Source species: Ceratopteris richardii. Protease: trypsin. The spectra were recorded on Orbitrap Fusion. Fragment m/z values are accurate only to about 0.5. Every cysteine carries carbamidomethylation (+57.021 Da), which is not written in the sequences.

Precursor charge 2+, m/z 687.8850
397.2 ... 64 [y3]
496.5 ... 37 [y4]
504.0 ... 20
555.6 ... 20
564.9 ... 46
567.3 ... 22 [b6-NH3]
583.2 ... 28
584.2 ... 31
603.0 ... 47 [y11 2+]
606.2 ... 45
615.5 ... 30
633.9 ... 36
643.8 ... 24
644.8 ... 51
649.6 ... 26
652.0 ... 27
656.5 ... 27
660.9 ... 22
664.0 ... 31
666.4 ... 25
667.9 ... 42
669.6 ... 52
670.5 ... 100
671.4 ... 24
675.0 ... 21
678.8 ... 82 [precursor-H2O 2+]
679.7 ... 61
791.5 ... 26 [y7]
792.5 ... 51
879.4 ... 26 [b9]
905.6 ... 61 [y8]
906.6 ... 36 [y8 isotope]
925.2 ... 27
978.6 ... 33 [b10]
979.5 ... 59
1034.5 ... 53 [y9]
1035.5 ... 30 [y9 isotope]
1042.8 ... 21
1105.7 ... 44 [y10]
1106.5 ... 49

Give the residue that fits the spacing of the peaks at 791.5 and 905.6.
The gap amounts to 114.1; the matching residue is asparagine (N) at residue mass 114.0.

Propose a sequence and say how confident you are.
{"GLVAENPVVVYSK": 0.99}

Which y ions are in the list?
y3, y4, y7, y8, y9, y10 and y11.

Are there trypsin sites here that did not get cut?
Zero missed sites.

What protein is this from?
Glutaredoxin domain-containing protein (KP509_37G066100, A0A8T2Q9V9), residues 8 to 20.